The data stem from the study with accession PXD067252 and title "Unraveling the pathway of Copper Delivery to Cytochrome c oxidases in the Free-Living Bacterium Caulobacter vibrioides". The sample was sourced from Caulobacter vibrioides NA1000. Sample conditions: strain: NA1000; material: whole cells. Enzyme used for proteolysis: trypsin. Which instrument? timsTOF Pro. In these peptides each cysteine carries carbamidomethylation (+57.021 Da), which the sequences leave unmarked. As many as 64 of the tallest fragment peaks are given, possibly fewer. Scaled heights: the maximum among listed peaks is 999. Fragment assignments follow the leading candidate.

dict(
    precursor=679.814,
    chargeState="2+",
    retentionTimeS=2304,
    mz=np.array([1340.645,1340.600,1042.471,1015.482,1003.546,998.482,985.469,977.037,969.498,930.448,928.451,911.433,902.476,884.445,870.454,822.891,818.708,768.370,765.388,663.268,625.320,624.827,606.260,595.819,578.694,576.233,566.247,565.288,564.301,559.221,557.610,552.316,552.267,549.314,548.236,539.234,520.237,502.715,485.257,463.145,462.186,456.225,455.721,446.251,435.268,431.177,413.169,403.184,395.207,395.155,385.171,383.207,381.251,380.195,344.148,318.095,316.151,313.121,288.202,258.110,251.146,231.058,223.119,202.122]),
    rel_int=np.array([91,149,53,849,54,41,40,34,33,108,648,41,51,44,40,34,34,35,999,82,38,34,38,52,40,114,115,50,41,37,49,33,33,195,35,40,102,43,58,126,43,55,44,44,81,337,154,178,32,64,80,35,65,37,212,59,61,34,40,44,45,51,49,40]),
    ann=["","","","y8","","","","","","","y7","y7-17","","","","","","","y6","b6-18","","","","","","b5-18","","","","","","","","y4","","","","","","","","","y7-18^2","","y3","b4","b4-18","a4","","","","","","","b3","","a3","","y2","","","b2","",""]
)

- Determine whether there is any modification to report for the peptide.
  Yes. Present: deamidation on N1.

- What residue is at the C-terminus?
  Arginine, R.

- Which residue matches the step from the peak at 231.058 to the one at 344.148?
  Delta = 113.090; match: leucine or isoleucine (L/I) (residue mass 113.084).

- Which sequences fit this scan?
  N(deam)DLSYSENFLR [confident]